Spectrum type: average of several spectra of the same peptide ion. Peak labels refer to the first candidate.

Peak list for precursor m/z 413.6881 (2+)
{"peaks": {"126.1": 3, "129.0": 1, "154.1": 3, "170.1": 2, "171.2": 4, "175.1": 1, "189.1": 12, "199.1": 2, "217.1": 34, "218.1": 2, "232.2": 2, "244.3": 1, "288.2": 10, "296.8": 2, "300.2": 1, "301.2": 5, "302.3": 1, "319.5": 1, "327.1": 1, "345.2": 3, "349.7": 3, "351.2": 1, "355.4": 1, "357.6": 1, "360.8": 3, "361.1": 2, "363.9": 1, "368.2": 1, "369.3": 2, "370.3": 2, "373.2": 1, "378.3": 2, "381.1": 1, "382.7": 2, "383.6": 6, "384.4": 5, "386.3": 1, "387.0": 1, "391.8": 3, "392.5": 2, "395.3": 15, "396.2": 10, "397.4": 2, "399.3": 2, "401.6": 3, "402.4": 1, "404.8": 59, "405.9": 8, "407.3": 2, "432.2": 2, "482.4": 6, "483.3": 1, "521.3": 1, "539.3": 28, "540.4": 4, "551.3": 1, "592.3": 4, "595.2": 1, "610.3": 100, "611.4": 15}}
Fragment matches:
m/z 395.3: y3 +YGR
m/z 482.4: y4 +S
m/z 539.3: y5 +G
m/z 610.3: y6 +A
m/z 217.1: b2 +SE
m/z 288.2: b3 +A
m/z 345.2: b4 +G
m/z 432.2: b5 +S
m/z 592.3: y6-H2O
m/z 189.1: a2
m/z 404.8: prec-H2O^2
m/z 483.3: y4 isotope
m/z 540.4: y5 isotope
m/z 611.4: y6 isotope
Candidate: SEAGSYGR
P(correct): 0.99
Theoretical neutral mass: 825.3617 Da | Explained intensity: 74% | Backbone bonds with an ion: 4 of 7 | Taxon: Escherichia coli

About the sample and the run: The sample material stems from Escherichia coli. Fragmentation was carried out by CID. Fragments were measured at unit resolution, so match them within 0.5 m/z.